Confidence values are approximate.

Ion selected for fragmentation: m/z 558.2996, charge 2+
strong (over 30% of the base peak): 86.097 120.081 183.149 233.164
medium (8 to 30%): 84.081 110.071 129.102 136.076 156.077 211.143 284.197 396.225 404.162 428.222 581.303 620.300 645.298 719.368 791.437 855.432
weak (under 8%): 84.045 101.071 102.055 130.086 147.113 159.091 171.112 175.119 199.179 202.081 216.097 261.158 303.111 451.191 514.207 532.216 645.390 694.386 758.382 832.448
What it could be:
* LFPLIQTM(+15.99)H (0.99)
Formula: C52H82N12O13S | Theoretical neutral mass: 1114.5845 Da | Precursor mass error: +0.1 ppm | Intensity explained: 76% | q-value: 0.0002 | Protein match: Polyadenylate-binding protein (Pabpc4, Q6PHQ9) | Organism: Mus musculus | Observed mass: 1114.585 Da | Peptide ends: one end was not made by the enzyme | Order taken from the database: L1-F2
Peak assignments: 156.077: y1, 303.111: y2, 404.162: y3, 532.216: y4, 645.298: y5, 758.382: y6, 855.432: y7, 428.222: y7²⁺, 261.158: b2, 514.207: y4-H2O, 581.303: y5-CH4SO, 694.386: y6-CH4SO, 791.437: y7-CH4SO, 396.225: y7-CH4SO²⁺, 233.164: a2, 183.149: internal PL-CO, 211.143: internal PL, 84.045: immonium Q-NH3, 86.097: immonium L/I, 101.071: immonium Q, 110.071: immonium H, 120.081: immonium F

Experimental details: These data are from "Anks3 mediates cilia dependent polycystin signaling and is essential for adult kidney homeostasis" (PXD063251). Source organism: Mus musculus. Sample conditions: strain: Pkd1 flox/flox; Pax8rtTA; TetOCre; material: primary kidney cell culture; extract: anti-Anks3 immunoprecipitate, 75 kDa gel band. Digested with trypsin. The instrument used was Q Exactive Plus.